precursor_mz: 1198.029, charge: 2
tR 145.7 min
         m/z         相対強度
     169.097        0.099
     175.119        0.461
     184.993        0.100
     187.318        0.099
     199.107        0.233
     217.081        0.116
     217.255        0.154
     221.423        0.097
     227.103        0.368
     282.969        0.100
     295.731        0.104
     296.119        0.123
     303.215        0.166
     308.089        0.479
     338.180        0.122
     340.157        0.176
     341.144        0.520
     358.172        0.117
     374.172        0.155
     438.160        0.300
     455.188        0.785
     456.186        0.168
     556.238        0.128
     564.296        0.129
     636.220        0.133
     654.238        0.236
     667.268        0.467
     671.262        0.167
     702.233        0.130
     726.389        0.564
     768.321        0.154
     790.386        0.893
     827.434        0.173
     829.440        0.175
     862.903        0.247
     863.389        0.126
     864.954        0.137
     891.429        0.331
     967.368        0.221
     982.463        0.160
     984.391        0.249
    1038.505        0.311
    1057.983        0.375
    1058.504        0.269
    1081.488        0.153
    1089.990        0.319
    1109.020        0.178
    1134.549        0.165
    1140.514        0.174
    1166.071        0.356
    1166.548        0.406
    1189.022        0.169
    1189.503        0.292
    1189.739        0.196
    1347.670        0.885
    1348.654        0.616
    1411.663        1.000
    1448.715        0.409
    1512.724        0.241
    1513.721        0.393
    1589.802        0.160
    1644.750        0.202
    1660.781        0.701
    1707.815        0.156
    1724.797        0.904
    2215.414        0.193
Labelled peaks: {"y1": 175.119, "b2": 217.081, "b3-H2O": 296.119, "y2": 303.215, "int(PEN)": 341.144, "int(PFE)": 374.172, "int(PENN)": 455.188, "y4": 564.296, "b6-NH3": 654.238, "int(PENNPD)": 667.268, "b6": 671.262, "y6-CH4SO": 726.389, "b7": 768.321, "y6": 790.386, "y7-CH4SO": 827.434, "y14(2+)": 862.903, "y7": 891.429, "b9-NH3": 967.368, "b9": 984.391, "y8": 1038.505, "y18-NH3(2+)": 1081.488, "y18(2+)": 1089.990, "y19(2+)": 1140.514, "precursor-H2O(2+)": 1189.022, "precursor-NH3(2+)": 1189.503, "y11-CH4SO": 1347.670, "y11": 1411.663, "y12-CH4SO": 1448.715, "y12": 1512.724, "y12+i": 1513.721, "y14": 1724.797}
First choice: DTPENNPDTPFEFTPENM(ox)KR
Reliability: 0.99
Other contenders: none close
Theoretical neutral mass: 2394.0434 Da
Matched intensity: 60%
Backbone bonds with an ion: 12 of 19
Protein match: NADH dehydrogenase [ubiquinone] flavoprotein 2, mitochondrial (ndufv2, Q6PBX8)
Residues: 38-57
Precursor neutral mass: 2394.043 Da
Order taken from the database: P3-N6, P10-E12, P15-E16, N17-M18

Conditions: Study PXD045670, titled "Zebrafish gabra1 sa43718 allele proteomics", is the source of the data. Taxonomy: Danio rerio. The sample: material: whole brain homogenate. Enzyme: trypsin. The data come from Q Exactive.